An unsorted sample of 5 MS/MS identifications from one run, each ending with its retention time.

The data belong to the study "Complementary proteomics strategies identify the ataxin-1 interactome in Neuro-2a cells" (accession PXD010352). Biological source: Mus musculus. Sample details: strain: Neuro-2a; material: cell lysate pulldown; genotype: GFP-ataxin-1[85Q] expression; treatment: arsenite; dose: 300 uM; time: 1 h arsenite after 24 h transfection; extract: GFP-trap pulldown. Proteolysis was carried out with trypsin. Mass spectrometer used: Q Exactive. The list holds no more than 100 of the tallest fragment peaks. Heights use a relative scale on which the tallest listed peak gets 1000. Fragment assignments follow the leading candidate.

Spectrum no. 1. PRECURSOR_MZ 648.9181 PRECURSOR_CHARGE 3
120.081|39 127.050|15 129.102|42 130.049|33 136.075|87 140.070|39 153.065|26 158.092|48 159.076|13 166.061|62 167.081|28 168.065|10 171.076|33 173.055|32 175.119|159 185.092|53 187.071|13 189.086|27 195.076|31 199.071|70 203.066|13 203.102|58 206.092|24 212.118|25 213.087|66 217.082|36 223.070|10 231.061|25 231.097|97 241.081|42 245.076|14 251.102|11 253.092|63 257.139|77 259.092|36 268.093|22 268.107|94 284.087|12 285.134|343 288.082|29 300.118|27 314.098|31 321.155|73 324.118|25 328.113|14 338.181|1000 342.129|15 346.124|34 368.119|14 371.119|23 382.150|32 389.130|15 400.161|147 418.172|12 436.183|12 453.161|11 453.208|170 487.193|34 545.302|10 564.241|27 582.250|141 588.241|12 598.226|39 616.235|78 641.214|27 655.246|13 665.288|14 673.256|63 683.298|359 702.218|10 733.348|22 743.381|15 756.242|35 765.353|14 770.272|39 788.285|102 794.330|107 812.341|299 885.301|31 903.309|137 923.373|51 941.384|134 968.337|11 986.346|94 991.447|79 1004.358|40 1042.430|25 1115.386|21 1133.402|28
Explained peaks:
175.119	y1 +R
338.181	y2 +Y
453.208	y3 +D
582.250	y4 +E
683.298	y5 +T
812.341	y6 +E
941.384	y7 +E
1042.430	y8 +T
285.134	b2 +FH
400.161	b3 +D
487.193	b4 +S
616.235	b5 +E
673.256	b6 +G
788.285	b7 +D
903.309	b8 +D
1004.358	b9 +T
1133.402	b10 +E
158.092	y1-NH3
321.155	y2-NH3
436.183	y3-NH3
564.241	y4-H2O
665.288	y5-H2O
794.330	y6-H2O
923.373	y7-H2O
382.150	b3-H2O
598.226	b5-H2O
655.246	b6-H2O
770.272	b7-H2O
885.301	b8-H2O
986.346	b9-H2O
1115.386	b10-H2O
257.139	a2
588.241	a5
159.076	int. EG-CO
173.055	int. GD
187.071	int. EG
189.086	int. SE-CO
199.071	int. SE-H2O
203.066	int. DS
203.102	int. TE-CO
213.087	int. TE-H2O
217.082	int. SE
231.061	int. DD
231.097	int. TE
241.081	int. EE-H2O
245.076	int. ED
253.092	int. HD
259.092	int. EE
288.082	int. GDD
328.113	int. DTE-H2O
346.124	int. DTE
389.130	int. DSEG
120.081	imm(F)
136.075	imm(Y)
Best candidate: FHDSEGDDTEETEDYR [0.99]
Eluted at 30.2 min

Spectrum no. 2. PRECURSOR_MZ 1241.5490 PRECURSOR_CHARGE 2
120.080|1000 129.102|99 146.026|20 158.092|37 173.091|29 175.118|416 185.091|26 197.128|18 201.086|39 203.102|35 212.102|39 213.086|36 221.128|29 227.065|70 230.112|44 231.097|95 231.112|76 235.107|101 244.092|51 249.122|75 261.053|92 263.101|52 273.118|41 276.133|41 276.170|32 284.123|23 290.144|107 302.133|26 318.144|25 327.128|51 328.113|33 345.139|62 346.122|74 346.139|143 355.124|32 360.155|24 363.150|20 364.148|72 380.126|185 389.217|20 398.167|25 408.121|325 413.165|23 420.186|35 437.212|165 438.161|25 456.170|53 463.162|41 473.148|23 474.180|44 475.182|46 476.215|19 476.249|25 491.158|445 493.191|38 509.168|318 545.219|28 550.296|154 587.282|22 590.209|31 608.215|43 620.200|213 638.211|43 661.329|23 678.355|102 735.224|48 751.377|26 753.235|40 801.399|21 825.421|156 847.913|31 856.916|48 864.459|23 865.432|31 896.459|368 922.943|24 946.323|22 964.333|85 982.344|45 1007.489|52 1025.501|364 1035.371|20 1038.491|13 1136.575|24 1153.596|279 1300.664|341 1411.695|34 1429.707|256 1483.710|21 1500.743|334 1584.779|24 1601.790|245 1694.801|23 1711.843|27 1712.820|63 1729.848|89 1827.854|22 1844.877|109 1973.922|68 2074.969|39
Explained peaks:
175.118	y1 +R
290.144	y2 +D
437.212	y3 +F
550.296	y4 +L
678.355	y5 +Q
825.421	y6 +F
896.459	y7 +A
1025.501	y8 +E
1153.596	y9 +K
1300.664	y10 +F
1429.707	y11 +E
1500.743	y12 +A
1601.790	y13 +T
801.399	y13^2
1729.848	y14 +Q
865.432	y14^2
1844.877	y15 +D
922.943	y15^2
1973.922	y16 +E
2074.969	y17 +T
146.026	b1 +[Acetyl]-C
261.053	b2 +D
408.121	b3 +F
509.168	b4 +T
638.211	b5 +E
753.235	b6 +D
982.344	b8 +QT
158.092	y1-NH3
273.118	y2-NH3
420.186	y3-NH3
661.329	y5-NH3
1007.489	y8-H2O
1136.575	y9-NH3
1411.695	y11-H2O
1483.710	y12-NH3
1711.843	y14-H2O
1712.820	y14-NH3
856.916	y14-NH3^2
1827.854	y15-NH3
491.158	b4-H2O
620.200	b5-H2O
735.224	b6-H2O
964.333	b8-H2O
1035.371	b9-H2O
380.126	a3
173.091	int. TA
201.086	int. AE
203.102	int. TE-CO
212.102	int. QT-H2O
213.086	int. TE-H2O
221.128	int. FT-CO
230.112	int. QT
231.097	int. TE
231.112	int. FT-H2O
235.107	int. DF-CO
244.092	int. DQ
249.122	int. FT
263.101	int. DF
276.133	int. FQ
276.170	int. FK
284.123	int. TAE-H2O
302.133	int. TAE
327.128	int. DQT-H2O
328.113	int. TED-H2O
345.139	int. DQT
346.122	int. TED
346.139	int. DFT-H2O
364.148	int. DFT
389.217	int. FQL
474.180	int. TEDQ
476.215	int. EAFQ
476.249	int. AEFK
493.191	int. DFTE
120.080	imm(F)
Best candidate: [Acetyl]-CDFTEDQTAEFKEAFQLFDR [0.99]
Eluted at 55.1 min

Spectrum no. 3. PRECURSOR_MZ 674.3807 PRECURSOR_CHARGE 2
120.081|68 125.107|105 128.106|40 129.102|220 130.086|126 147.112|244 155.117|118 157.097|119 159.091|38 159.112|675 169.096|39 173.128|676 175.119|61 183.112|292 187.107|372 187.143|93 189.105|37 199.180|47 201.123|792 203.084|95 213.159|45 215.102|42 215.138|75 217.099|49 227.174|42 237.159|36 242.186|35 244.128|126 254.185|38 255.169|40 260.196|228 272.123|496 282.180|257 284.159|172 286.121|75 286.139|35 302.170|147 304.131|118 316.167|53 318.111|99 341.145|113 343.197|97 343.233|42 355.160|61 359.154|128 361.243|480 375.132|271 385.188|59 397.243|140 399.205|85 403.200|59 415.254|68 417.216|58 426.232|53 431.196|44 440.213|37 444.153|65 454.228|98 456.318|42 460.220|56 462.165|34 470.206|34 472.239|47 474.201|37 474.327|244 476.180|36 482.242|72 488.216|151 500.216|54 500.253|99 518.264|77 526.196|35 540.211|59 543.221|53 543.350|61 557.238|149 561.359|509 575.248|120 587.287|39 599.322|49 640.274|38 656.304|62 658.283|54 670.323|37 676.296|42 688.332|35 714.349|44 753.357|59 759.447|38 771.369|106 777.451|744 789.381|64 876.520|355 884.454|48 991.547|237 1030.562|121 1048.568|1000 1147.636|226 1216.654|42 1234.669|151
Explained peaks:
147.112	y1 +K
260.196	y2 +L
361.243	y3 +T
474.327	y4 +L
561.359	y5 +S
777.451	y7 +CI
876.520	y8 +V
991.547	y9 +D
1048.568	y10 +G
1147.636	y11 +V
1234.669	y12 +S
201.123	b2 +LS
472.239	b5 +VGD
129.102	y1-H2O
130.086	y1-NH3
242.186	y2-H2O
343.233	y3-H2O
456.318	y4-H2O
543.350	y5-H2O
759.447	y7-H2O
1030.562	y10-H2O
1216.654	y12-H2O
183.112	b2-H2O
282.180	b3-H2O
454.228	b5-H2O
656.304	b7-H2O
173.128	a2
157.097	int. VG
159.112	int. SV-CO
169.096	int. SV-H2O
187.107	int. SV
187.143	int. LT-CO
189.105	int. CI-CO
203.084	int. VC
215.102	int. DV
215.138	int. LT
217.099	int. CI
244.128	int. SVG
272.123	int. VGD
284.159	int. SLT-H2O
286.121	int. CIS-H2O
302.170	int. SLT
304.131	int. CIS
316.167	int. VCI
318.111	int. DVC
359.154	int. SVGD
375.132	int. GDVC
403.200	int. VCIS
415.254	int. ISLT
417.216	int. CISL
431.196	int. DVCI
Best candidate: LSVGDVCISLTLK [0.99]
Eluted at 53.7 min

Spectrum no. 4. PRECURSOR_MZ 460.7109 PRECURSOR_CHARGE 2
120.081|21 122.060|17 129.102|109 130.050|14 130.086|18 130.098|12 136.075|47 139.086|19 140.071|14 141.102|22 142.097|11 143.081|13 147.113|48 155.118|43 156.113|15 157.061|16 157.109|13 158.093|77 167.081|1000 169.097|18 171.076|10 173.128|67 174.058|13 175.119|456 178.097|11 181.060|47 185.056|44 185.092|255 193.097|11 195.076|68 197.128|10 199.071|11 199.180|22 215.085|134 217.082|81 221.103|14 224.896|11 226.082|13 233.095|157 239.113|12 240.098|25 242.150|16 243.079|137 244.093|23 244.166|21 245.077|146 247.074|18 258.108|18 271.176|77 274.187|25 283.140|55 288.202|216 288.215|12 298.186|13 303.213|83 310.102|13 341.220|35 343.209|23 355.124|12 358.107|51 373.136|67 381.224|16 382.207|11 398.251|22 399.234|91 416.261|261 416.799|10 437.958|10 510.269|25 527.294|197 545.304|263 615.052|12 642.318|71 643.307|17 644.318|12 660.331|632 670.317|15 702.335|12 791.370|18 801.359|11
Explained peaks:
175.119	y1 +R
288.202	y2 +I
416.261	y3 +Q
545.304	y4 +E
660.331	y5 +D
791.370	y6 +M
157.109	y1-H2O
158.093	y1-NH3
271.176	y2-NH3
398.251	y3-H2O
399.234	y3-NH3
527.294	y4-H2O
642.318	y5-H2O
643.307	y5-NH3
243.079	b2-H2O
358.107	b3-H2O
233.095	a2
217.082	int. DE-CO
240.098	int. EQ-H2O
242.150	int. QI
245.077	int. DE
247.074	int. MD
258.108	int. EQ
355.124	int. DEQ-H2O
373.136	int. DEQ
Best candidate: EMDEQIR [0.99]
Eluted at 28.5 min

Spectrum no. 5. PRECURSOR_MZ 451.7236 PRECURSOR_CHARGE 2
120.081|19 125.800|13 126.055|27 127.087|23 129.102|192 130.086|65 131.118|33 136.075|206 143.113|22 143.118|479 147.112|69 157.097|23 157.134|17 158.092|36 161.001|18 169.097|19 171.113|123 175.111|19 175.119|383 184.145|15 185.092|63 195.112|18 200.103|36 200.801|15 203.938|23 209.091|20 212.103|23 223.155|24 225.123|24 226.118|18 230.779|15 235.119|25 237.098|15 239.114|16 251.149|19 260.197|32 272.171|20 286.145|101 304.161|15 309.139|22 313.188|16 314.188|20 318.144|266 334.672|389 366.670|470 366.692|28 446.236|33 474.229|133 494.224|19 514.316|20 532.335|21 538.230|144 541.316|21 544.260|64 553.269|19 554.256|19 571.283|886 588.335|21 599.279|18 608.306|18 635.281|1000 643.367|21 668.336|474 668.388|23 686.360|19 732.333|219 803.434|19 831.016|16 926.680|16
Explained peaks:
175.119	y1 +R
304.161	y2 +E
538.230	y4 +SM[Oxidation]
635.281	y5 +P
318.144	y5^2
732.333	y6 +P
366.670	y6^2
171.113	b2 +GL
599.279	b6
158.092	y1-NH3
474.229	y4-CH4SO
571.283	y5-CH4SO
286.145	y5-CH4SO^2
309.139	y5-H2O^2
668.336	y6-CH4SO
334.672	y6-CH4SO^2
143.118	a2
157.097	int. PS-CO
185.092	int. PS
195.112	int. PP
Best candidate: GLPPSM[Oxidation]ER [0.99]
Eluted at 26.9 min